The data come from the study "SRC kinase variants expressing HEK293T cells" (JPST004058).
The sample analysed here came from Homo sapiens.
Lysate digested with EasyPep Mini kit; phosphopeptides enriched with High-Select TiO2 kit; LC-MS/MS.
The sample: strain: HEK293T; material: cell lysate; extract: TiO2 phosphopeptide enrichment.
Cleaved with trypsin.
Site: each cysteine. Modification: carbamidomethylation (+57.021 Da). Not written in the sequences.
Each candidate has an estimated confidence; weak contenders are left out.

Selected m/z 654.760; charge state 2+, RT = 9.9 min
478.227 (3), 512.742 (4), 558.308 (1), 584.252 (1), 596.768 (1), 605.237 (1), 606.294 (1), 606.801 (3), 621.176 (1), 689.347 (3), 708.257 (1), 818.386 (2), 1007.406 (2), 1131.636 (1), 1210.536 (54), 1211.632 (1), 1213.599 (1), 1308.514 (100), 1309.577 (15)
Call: ADS[Phospho]HEGEVAEGK - probable
Modified residues: phosphorylation on S3
Molecular formula: C49H78N15O25P
Monoisotopic mass: 1307.5031 Da
Share of listed intensity explained: 58%
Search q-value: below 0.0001
Protein match: Docking protein 1 (DOK1, Q99704)
Position in protein: 267-278
Species: Homo sapiens
Precursor neutral mass: 1307.505 Da
Residues whose order the peaks leave open: A1-S3, G6-K12
Fragment matches:
mz,ion
1308.514,parent
512.742,y_10-H3PO4^2
689.347,y_7
478.227,y_9^2
818.386,y_8
1007.406,b_10-H3PO4
708.257,b_7-H3PO4